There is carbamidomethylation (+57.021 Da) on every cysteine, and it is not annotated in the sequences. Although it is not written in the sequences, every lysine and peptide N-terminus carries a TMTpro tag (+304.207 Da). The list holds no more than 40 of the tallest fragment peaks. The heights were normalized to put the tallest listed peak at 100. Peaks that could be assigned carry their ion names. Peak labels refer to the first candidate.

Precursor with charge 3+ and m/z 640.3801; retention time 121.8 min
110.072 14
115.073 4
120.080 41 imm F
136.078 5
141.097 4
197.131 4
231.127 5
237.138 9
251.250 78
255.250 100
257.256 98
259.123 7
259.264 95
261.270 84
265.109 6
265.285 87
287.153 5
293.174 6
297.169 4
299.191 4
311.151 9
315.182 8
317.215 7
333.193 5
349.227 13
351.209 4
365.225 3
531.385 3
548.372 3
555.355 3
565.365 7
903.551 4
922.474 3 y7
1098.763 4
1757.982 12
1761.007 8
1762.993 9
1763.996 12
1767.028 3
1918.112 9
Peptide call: KIFTQLEEFR (0.60)

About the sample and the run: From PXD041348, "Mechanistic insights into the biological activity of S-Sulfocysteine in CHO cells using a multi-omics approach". The sample material stems from Cricetulus griseus. The sample: run type: fraction series; strain: CHO-K1 GS; material: cells; extract: tryptic peptides, high pH reversed-phase fraction; fraction: fraction 4. Digestion was done with trypsin. The instrument was timsTOF Pro.